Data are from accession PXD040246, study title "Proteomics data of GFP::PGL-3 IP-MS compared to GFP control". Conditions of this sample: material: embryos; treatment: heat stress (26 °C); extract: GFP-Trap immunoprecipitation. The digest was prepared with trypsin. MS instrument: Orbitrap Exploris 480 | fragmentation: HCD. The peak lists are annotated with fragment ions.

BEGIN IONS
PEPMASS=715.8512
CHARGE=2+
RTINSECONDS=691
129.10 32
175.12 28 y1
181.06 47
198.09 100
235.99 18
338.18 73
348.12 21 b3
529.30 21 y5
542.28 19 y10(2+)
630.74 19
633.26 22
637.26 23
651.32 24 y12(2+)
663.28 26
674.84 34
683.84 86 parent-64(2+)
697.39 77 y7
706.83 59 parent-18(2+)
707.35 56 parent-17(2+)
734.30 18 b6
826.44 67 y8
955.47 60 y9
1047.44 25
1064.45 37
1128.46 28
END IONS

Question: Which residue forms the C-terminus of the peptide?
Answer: Arginine, written R.

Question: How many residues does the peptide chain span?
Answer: Peptide length = 13 residues.

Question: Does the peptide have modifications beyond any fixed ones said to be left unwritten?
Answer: Yes, namely oxidation on M3.

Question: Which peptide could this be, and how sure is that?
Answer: EAM(+15.99)KEEPAPVGTR (near certain)

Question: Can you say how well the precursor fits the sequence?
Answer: Referenced to the computed m/z of 715.8508, the error is +0.5 ppm.

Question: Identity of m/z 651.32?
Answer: Identity of m/z 651.32: y12(2+) - the last 12 residues (AMKEEPAPVGTR), charge 2+.